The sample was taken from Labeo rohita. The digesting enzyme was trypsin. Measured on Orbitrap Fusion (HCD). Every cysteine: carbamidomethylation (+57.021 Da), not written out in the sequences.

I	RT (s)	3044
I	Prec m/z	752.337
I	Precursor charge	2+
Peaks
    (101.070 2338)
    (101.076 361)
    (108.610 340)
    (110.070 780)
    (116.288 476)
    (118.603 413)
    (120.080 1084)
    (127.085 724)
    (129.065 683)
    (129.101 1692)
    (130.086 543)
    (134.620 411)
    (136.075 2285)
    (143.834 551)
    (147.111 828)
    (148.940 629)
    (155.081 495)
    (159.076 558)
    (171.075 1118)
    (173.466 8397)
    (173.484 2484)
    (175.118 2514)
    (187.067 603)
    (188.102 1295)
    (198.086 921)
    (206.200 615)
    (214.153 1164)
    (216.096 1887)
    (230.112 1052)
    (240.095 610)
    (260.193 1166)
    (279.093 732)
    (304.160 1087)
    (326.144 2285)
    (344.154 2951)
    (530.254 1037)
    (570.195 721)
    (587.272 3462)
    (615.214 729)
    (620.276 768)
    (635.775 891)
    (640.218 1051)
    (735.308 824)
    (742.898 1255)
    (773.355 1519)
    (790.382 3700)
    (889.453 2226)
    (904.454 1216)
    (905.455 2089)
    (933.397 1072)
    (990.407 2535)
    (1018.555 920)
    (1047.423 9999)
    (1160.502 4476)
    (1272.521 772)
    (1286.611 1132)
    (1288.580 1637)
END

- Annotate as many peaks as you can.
  175.118 (y1) | 304.160 (y2) | 530.254 (y4) | 587.272 (y5) | 773.355 (y6) | 933.397 (y7) | 990.407 (y8) | 1047.423 (y9) | 1160.502 (y10) | 1288.580 (y11) | 216.096 (b2) | 344.154 (b3) | 635.775 (y11-H2O^2+) | 198.086 (b2-H2O) | 326.144 (b3-H2O) | 188.102 (a2) | 127.085 (internal GP-CO) | 155.081 (internal GP) | 230.112 (internal TQ) | 101.070 (Q immonium)

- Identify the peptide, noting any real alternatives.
  #1 NTQLGGCWGPEER 99%